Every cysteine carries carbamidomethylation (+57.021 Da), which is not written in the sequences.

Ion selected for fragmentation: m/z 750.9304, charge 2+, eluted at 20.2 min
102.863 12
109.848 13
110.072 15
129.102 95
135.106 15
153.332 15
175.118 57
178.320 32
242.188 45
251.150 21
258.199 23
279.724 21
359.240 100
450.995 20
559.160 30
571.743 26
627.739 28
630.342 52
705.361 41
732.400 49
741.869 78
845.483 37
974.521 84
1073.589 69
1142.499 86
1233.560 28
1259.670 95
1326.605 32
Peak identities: y10 = 1259.670, y1-H2O = 129.102, y8 = 974.521, y9 = 1073.589, y10++ = 630.342, y6 = 732.400, b2 = 242.188, y7 = 845.483
Possible peptides:
  LKWVEISNEVRK (prob. 0.90)
PTMs: none | Chemical formula: C68H113N19O19 | Error: +0.2 ppm | Intensity explained: 43% | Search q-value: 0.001 | Protein's organism: Homo sapiens

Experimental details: The sample originates from Homo sapiens. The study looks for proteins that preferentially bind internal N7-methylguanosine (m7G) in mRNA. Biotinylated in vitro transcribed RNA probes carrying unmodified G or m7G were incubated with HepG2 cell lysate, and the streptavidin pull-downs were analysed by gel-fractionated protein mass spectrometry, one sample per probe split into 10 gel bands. Protein cleavage by trypsin. The measurements were made on Orbitrap Fusion Lumos.